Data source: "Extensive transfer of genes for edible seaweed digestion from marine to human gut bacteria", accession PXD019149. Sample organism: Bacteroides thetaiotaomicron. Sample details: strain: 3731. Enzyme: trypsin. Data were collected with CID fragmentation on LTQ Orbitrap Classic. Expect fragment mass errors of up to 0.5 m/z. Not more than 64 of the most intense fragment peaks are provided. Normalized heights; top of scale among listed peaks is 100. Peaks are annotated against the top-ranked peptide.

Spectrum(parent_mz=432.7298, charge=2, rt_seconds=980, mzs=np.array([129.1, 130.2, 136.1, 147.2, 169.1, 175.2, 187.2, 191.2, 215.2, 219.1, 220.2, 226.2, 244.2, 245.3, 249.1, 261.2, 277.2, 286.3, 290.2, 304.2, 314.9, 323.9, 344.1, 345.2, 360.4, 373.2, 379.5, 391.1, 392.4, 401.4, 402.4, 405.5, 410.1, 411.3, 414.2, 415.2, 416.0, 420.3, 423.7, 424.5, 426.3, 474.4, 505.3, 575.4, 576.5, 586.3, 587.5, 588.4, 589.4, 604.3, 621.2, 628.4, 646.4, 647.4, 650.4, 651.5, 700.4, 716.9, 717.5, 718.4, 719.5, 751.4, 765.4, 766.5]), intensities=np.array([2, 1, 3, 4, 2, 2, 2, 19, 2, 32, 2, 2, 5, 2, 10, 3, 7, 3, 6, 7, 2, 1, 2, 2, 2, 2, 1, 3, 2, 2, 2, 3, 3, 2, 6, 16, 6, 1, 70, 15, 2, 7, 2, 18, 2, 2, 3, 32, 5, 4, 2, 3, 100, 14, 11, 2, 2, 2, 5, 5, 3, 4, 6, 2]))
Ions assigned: 147.2: y(1), 261.2: y(2), 360.4: y(3), 474.4: y(4), 575.4: y(5), 646.4: y(6), 717.5: y(7), 219.1: b(2), 290.2: b(3), 391.1: b(4), 604.3: b(6), 718.4: b(7), 129.1: y(1)-H2O, 244.2: y(2)-NH3, 628.4: y(6)-H2O, 586.3: b(6)-H2O, 191.2: a(2), 423.7: precursor-H2O^2+, 576.5: y(5) iso1, 647.4: y(6) iso1, 719.5: b(7) iso1
Assignment: FAATNVNK (0.99)
Theoretical neutral mass: 863.4501 Da
Explained intensity: 63%
Bonds covered: 7 of 7
Protein match: Xanthine phosphoribosyltransferase (xpt, Q8AAN7)
Precursor neutral mass: 863.445 Da